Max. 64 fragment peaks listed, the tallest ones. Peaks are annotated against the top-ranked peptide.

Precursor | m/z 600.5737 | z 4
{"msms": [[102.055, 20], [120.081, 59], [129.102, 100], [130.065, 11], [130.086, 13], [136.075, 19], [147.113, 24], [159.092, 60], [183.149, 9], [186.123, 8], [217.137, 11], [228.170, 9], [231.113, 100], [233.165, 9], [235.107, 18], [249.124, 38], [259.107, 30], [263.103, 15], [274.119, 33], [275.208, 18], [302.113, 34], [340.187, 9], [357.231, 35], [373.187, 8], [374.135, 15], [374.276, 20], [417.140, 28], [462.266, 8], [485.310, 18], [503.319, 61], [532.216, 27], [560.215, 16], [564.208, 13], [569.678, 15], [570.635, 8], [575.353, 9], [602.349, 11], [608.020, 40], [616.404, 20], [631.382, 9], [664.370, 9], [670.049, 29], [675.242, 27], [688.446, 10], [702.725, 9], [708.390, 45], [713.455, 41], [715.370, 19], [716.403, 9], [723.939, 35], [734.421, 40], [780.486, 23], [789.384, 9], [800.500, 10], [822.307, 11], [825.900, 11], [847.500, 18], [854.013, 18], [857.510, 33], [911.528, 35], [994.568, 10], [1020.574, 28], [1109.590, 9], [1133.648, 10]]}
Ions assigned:
147.113,y1
275.208,y2
374.276,y3
503.319,y4
616.404,y5
713.455,y6
357.231,y6^2
857.510,y8
1020.574,y9
1133.648,y10
631.382,y11^2
723.939,y13^2
780.486,y14^2
854.013,y15^2
569.678,y15^3
911.528,y16^2
608.020,y16^3
670.049,y17^3
708.390,y18^3
129.102,y1-18
130.086,y1-17
485.310,y4-18
259.107,b2-18
374.135,b3-18
560.215,b4-18
675.242,b5-18
822.307,b6-18
102.055,a1
249.124,a2
186.123,int. GK
228.170,int. VK
235.107,int. FD-28
263.103,int. FD
274.119,int. DW-28
302.113,int. DW
340.187,int. PIE
417.140,int. DWD
564.208,int. FDWD
120.081,imm F
136.075,imm Y
159.092,imm W
Peptide candidates:
  EFDWDFIGKKIYGSPIEVKK [almost certain, 99%]
Mods: none
Formula: C115H171N25O31
Precursor mass error: +3.5 ppm
Backbone bonds with an ion: 16 of 19
Protein: ROK family protein (Amuc_0590, B2UPF0)
Position in protein: 110-129
Precursor neutral mass: 2398.266 Da
Order not fixed by the main ion series: E1-F2, G8-K9, G13-S14

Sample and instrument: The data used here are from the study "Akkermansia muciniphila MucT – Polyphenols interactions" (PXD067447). Material from Akkermansia muciniphila ATCC BAA-835 was analysed. The digestion used trypsin. Fragmentation: HCD; instrument: Orbitrap Exploris 480.